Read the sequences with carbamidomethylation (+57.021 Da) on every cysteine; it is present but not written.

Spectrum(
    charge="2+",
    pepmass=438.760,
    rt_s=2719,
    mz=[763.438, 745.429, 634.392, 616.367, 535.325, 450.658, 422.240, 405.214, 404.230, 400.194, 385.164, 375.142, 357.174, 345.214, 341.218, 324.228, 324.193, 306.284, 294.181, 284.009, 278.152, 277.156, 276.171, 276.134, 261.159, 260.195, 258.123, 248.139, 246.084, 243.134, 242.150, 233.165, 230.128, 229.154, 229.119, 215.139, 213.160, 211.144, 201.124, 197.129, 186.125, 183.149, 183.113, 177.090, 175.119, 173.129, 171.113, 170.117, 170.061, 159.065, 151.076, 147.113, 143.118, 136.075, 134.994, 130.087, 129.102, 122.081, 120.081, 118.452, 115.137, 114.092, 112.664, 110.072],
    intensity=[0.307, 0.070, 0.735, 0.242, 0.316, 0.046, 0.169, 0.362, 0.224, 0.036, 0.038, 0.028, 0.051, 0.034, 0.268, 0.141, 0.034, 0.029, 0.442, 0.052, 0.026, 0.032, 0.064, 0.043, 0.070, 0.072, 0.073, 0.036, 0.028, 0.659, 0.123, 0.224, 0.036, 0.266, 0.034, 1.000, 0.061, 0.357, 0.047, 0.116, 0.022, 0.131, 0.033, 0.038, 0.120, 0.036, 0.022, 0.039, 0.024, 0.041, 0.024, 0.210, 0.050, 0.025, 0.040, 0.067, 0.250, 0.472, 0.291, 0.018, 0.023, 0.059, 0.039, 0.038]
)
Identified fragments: 215.14 = a2, 634.39 = y5, 243.13 = b2, 294.18 = y2, 405.21 = y3-NH3, 535.33 = y4, 763.44 = y6, 120.08 = Imm-F, 341.22 = int. VIQ, 129.10 = y1-H2O, 404.23 = y3-H2O, 147.11 = y1, 422.24 = y3, 242.15 = int. IQ, 130.09 = y1-NH3, 276.17 = y2-H2O, 213.16 = int. VI, 201.12 = int. Q[Deamidated]V-CO, 276.13 = int. QF, 248.14 = int. QF-CO, 324.19 = b3-H2O, 229.12 = int. Q[Deamidated]V, 277.16 = y2-NH3
Proposed peptide: LQ[Deamidated]VIQFK (confidence 90%)
Modified residues: deamidation on Q2; Bond coverage: 6 of 6; Source protein: Short-chain specific acyl-CoA dehydrogenase, mitochondrial (ACADS, P16219); Species: Homo sapiens; Observed mass: 875.505 Da

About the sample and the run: Organism: Homo sapiens. The digestion used trypsin. Peptide fragmentation: HCD.